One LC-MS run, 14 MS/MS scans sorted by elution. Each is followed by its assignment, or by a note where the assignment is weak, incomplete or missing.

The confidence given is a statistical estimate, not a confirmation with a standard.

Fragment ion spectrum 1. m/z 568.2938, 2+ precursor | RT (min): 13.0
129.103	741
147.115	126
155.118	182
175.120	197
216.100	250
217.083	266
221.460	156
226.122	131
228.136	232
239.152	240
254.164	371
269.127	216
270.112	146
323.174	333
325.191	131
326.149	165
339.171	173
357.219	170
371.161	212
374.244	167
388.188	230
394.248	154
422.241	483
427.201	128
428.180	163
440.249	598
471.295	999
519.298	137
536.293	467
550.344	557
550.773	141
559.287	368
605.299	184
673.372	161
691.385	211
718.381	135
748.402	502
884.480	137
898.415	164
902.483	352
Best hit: KAFTATAGPGNT (confidence 0.90)
Fragment assignments: 748.40 b8+, 559.29 p-H2O++, 902.48 b10+, 217.08 y2-NH3+, 216.10 y2-H2O+, 388.19 y4+, 269.13 internal-PGN, 371.16 y4-NH3+, 691.39 b7+, 326.15 internal-GPGN, 428.18 y5-NH3+, 673.37 b7-H2O+, 519.30 b5+, 884.48 b10-H2O+, 226.12 internal-AGP, 427.20 y5-H2O+

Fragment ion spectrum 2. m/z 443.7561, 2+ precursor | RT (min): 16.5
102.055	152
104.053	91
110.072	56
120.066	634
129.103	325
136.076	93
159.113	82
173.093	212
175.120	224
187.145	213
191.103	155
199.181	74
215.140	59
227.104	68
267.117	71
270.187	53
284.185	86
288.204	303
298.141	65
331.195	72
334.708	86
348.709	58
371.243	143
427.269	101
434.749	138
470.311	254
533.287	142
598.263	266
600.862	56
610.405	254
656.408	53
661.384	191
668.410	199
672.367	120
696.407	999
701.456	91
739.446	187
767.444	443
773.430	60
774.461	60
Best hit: TLRVPEAT (confidence 0.99)
Fragment assignments: 696.41 b6+, 120.07 y1+, 767.44 b7+, 470.31 b4+, 187.15 a2+, 173.09 y2-H2O+, 668.41 a6+, 739.45 a7+, 191.10 y2+, 102.06 y1-H2O+, 371.24 b3+, 434.75 p-H2O++, 672.37 y6+, 284.19 b5++, 227.10 internal-PE, 298.14 internal-PEA, 215.14 b2+, 348.71 b6++

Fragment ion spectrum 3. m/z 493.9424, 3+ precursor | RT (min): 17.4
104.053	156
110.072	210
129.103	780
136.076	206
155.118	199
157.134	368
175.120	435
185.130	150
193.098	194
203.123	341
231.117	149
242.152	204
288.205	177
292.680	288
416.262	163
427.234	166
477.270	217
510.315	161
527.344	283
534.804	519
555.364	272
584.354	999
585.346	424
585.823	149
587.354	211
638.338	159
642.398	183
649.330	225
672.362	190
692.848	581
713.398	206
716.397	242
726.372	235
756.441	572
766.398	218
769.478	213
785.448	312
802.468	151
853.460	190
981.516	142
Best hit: no confident match

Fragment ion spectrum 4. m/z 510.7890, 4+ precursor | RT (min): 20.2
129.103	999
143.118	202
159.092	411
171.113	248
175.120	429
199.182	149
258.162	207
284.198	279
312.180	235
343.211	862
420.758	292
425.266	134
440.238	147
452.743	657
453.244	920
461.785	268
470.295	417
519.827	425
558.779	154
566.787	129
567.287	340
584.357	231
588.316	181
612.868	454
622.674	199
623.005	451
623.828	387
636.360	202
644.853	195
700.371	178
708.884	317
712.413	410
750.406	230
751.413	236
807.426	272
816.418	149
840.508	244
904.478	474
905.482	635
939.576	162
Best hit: LKGE[+14.0157]GESTWVVKQQIPAR (confidence 0.15); or LKGEGE[+14.0157]STWVVKQQIPAR (confidence 0.15); or LK[+14.0157]GEGESTWVVKQQIPAR (confidence 0.10); or none of these (confidence 0.60)
Fragment assignments (best match): 343.21 y3+, 612.87 y10++, 175.12 y1+, 519.83 y9++, 470.30 y8++, 159.09 W immonium, 712.41 y6+, 420.76 y7++, 461.79 y8-NH3++, 840.51 y7+, 584.36 y5+, 622.67 b17+++, 939.58 y8+, 816.42 b8+

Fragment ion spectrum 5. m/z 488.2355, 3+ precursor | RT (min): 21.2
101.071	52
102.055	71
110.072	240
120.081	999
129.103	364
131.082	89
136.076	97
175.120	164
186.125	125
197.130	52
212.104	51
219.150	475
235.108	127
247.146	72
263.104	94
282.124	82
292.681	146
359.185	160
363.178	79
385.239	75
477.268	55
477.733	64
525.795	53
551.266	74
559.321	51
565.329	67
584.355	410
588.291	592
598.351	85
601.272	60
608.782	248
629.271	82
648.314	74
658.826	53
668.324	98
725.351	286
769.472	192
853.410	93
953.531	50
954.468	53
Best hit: FVDFTQHPNW[+15.9949]R (confidence 0.70); or none of these (confidence 0.30)
Fragment assignments: 120.08 F immonium, 588.29 y4+, 219.15 a2+, 725.35 y5+, 608.78 y9++, 110.07 H immonium, 175.12 y1+, 359.19 y2-H2O+, 235.11 internal-DF-CO, 263.10 internal-DF, 853.41 y6+, 363.18 y5++, 551.27 y8++, 247.15 b2+, 477.73 y7++, 101.07 Q immonium, 212.10 internal-PN

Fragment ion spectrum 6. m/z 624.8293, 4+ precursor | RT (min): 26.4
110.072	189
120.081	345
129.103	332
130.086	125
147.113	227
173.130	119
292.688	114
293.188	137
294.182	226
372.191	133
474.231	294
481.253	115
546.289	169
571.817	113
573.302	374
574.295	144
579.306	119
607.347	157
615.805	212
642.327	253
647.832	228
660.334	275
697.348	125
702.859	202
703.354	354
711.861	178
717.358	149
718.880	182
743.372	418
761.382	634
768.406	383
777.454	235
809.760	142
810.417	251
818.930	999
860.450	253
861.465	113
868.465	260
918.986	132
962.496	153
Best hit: SR[+14.0157]E[+14.0157]TVSTATLQHNHEGLAELFK (confidence 0.35); or none of these (confidence 0.65)
Fragment assignments: 818.93 y14++, 768.41 y13++, 703.35 y12-NH3++, 120.08 F immonium, 129.10 y1-H2O+, 860.45 b8+, 810.42 y14-NH3++, 777.45 y7+, 647.83 y11++, 147.11 y1+, 294.18 y2+, 702.86 y12-H2O++, 110.07 H immonium, 711.86 y12++, 546.29 y14+++, 607.35 y5+, 130.09 y1-NH3+, 697.35 b19+++, 579.31 y10++, 481.25 b9++

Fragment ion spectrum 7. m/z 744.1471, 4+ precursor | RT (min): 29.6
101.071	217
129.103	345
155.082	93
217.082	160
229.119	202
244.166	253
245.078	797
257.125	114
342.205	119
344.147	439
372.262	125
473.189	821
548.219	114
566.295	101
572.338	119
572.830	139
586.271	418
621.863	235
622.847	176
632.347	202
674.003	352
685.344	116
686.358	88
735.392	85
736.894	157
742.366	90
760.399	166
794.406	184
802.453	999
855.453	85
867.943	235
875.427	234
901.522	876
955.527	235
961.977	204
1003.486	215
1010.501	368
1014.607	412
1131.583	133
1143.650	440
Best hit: GAQIEKISGAPGMFDVQIKQN[+0.9840]GNLATER (confidence 0.40); or none of these (confidence 0.60)
Fragment assignments: 955.53 b10+, 875.43 y8+, 101.07 a2+, 1003.49 y9+, 760.40 y7+, 1131.58 y10+, 257.13 b3+, 566.30 y10++

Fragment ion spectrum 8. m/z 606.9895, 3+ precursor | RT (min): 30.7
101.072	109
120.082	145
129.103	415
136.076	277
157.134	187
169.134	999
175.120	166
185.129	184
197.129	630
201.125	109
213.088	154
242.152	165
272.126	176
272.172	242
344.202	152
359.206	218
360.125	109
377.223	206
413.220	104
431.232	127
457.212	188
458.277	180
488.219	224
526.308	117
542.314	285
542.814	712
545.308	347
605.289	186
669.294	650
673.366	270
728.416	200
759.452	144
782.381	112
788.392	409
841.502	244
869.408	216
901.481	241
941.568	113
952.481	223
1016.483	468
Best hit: ALGYPGSASILDQSVSPR selected as M+1 (confidence 0.99)
Fragment assignments: 788.39 y7+, 545.31 y5+, 136.08 Y immonium, 673.37 y6+, 272.17 y2+, 901.48 y8+, 359.21 y3+, 157.13 a2+, 185.13 b2+, 458.28 y4+, 175.12 y1+, 242.15 b3+, 431.23 internal-LGYP, 101.07 Q immonium

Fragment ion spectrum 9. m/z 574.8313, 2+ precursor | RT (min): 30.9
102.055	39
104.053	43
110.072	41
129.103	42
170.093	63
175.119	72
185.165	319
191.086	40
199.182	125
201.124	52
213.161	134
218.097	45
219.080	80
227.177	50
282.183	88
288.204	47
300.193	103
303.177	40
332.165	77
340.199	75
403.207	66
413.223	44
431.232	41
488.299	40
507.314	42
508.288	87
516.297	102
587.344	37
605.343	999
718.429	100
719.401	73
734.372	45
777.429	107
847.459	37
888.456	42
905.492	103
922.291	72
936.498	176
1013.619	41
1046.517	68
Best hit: LVSMLPPAHLA (confidence 0.99)
Fragment assignments: 605.34 y6+, 185.17 a2+, 936.50 y9+, 213.16 b2+, 300.19 b3+, 516.30 internal-PPAHL, 718.43 y7+, 282.18 b3-H2O+, 508.29 y5+, 219.08 internal-SM, 332.17 internal-SML, 340.20 y3+, 403.21 internal-PPAH, 413.22 b4-H2O+, 104.05 M immonium, 110.07 H immonium, 431.23 b4+, 191.09 internal-SM-CO, 303.18 y6++

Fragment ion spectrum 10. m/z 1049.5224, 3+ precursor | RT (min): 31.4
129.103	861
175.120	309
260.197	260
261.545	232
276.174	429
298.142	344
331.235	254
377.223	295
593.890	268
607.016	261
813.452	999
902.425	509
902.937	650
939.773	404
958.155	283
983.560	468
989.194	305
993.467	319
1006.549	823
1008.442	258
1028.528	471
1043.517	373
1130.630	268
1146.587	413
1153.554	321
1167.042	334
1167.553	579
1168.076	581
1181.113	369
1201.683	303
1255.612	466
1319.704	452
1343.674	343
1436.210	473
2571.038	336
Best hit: FKTMQGYHVLHPM[+15.9949]GWDAFGLPAENAAIK selected as M+1 (confidence 0.45); or FKTMQGYHVLHPMGW[+15.9949]DAFGLPAENAAIK selected as M+1 (confidence 0.30); or FKTMQGYHVLH[+15.9949]PMGWDAFGLPAENAAIK selected as M+1 (confidence 0.05); or none of these (confidence 0.20)
Fragment assignments (best match): 813.45 y8+, 129.10 y1-H2O+, 1167.55 b20++ iso1, 902.43 y17++, 983.56 y10+, 1255.61 y23++, 276.17 b2+, 1043.52 p-NH3+++, 298.14 internal-PAE, 1167.04 b20++, 993.47 b8+, 1201.68 y12+, 377.22 b3+, 1130.63 y11+, 260.20 y2+, 331.24 y3+

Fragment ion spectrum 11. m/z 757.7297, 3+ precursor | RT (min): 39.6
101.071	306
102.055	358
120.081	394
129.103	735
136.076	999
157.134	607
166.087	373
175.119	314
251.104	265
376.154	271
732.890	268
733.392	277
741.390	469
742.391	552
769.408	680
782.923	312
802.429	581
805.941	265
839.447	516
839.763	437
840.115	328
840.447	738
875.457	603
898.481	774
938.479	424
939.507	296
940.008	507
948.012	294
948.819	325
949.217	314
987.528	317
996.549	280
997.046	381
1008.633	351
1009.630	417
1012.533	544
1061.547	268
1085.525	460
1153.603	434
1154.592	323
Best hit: VM[+15.9949]EVWDQAGEIVENLPIRR selected as M+1 (confidence 0.60); or none of these (confidence 0.40)
Fragment assignments: 898.48 y15++, 1012.53 y17++, 940.01 y16-NH3++ iso1, 102.06 E immonium, 175.12 y1+, 101.07 Q immonium, 939.51 y16-NH3++, 948.01 y16++, 376.15 b3+

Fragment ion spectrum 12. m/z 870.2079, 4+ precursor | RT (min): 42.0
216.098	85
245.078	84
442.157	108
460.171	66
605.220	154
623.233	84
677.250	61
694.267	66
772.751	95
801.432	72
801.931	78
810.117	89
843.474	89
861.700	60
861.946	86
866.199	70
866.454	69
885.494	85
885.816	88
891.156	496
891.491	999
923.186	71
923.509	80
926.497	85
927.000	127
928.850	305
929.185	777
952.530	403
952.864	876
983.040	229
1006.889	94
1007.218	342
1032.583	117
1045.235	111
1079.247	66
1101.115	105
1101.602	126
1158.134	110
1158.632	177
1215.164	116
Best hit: EDTNYALGSVLNHVLLHQTVIGLE[+14.0157]AR[+14.0157]EQMAK (confidence 0.10); or EDTNYALGSVLNHVLLHQTVIGLEAR[+14.0157]E[+14.0157]QMAK (confidence 0.10); or EDTNYALGSVLNHVLLHQTVIGLE[+14.0157]ARE[+14.0157]QMAK (confidence 0.10); or none of these (confidence 0.70)
Fragment assignments (best match): 891.49 y24+++ iso1, 952.86 y26+++ iso1, 929.19 y25+++ iso1, 891.16 y24+++, 952.53 y26+++, 928.85 y25+++, 983.04 y17++, 1158.63 y20++ iso1, 605.22 b5-H2O+, 927.00 y16++ iso1, 1032.58 y18++, 1158.13 y20++, 442.16 b4-H2O+, 1101.12 y19++, 1006.89 y27+++, 810.12 y21+++, 861.95 b16-NH3++, 926.50 y16++, 623.23 b5+, 245.08 b2+, 801.93 y14++ iso1, 801.43 y14++, 694.27 b6+, 460.17 b4+, 677.25 b6-NH3+

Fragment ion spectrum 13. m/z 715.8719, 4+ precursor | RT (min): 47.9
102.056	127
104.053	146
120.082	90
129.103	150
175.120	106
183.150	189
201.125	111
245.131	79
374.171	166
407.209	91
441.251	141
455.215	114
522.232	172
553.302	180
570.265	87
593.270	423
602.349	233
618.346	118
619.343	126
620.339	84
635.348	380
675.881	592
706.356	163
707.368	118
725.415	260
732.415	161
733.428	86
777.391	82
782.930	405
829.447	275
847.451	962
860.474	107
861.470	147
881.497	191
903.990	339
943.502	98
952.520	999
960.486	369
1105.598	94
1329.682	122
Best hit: IGIETEGKDDITLAKEVAEAALADYS[-18.0106]R (confidence 0.35); or IGIETEGKDDITLAKEVAEAALAD[-18.0106]YSR (confidence 0.05); or none of these (confidence 0.60)
Fragment assignments (best match): 593.27 y5+, 522.23 y4+, 706.36 y6+, 102.06 E immonium, 175.12 y1+, 407.21 y3+, 777.39 y7+

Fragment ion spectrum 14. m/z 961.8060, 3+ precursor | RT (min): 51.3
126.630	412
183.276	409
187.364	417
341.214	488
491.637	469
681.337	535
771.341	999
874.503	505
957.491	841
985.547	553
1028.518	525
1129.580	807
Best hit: MTGAAGSGHPGGSLSSADIVTALYFEVMR selected as M+1 (confidence 0.60); or none of these (confidence 0.40)
Fragment assignments: 771.34 b18++, 957.49 y7+, 1129.58 y9+, 681.34 y5+, 1028.52 y8+

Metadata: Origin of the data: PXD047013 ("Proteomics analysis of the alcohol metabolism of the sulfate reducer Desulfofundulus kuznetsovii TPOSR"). Organism(s): Desulfofundulus sp. TPOSR. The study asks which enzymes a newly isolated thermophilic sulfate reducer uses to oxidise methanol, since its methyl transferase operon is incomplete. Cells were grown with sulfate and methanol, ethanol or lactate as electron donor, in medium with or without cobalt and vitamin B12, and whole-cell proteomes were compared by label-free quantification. Sample details: strain: TPOSR (DSM 110707); genome: GCF_011393055.1; material: cells; treatment: lactate (20 mM) as electron donor; time: mid-exponential phase. Digestion of the proteins employed trypsin. The instrument was Orbitrap Exploris 480, and the fragmentation method was HCD.